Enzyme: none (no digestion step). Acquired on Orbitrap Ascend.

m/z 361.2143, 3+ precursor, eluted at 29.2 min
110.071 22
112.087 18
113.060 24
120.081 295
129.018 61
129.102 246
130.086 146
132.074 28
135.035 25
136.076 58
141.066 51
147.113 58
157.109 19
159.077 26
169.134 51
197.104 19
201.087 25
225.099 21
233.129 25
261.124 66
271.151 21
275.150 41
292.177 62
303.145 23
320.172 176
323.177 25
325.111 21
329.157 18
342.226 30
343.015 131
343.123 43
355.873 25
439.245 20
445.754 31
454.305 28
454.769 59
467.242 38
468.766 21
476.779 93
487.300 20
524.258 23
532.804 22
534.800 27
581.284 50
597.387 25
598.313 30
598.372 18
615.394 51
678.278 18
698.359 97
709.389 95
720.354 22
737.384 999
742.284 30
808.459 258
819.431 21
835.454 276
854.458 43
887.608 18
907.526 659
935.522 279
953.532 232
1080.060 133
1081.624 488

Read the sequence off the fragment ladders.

The precursor appears at m/z 361.2143 with charge 3+; its neutral mass is 1080.621 Da.

The b ions, taken from the N-terminus, build up from a proton (1.007):
b2 320.172: +319.165 = a gap (could be R + Y, in either order)
b3 467.242: +147.070 = F
b4 524.258: +57.016 = G
b5 581.284: +57.026 = G
b6 737.384: +156.100 = R
b8 935.522: +198.138 = maybe V + V
Step from the final b ion to the whole peptide (MH+ - H2O): 128.10 = K

From these steps alone: <319.165>FGGR<198.138>K.

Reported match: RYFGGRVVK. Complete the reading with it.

319.165 = RY (calculated 319.164)
198.138 = VV (calculated 198.137)
Whole peptide: calculated 1080.619 Da, measured 1080.621.

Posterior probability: 99%
Interpreted peaks: 112.087 -> R-NH3 immonium, 120.081 -> F immonium, 129.102 -> y1-H2O+, 130.086 -> y1-NH3+, 136.076 -> Y immonium, 147.113 -> y1+, 271.151 -> internal GGR, 292.177 -> a2+, 303.145 -> b2-NH3+, 320.172 -> b2+, 439.245 -> a3+, 467.242 -> b3+, 524.258 -> b4+, 581.284 -> b5+, 598.372 -> y6-NH3+, 615.394 -> y6+, 709.389 -> a6+, 720.354 -> b6-NH3+, 737.384 -> b6+, 819.431 -> b7-NH3+, 907.526 -> a8+, 935.522 -> b8+, 1081.624 -> precursor+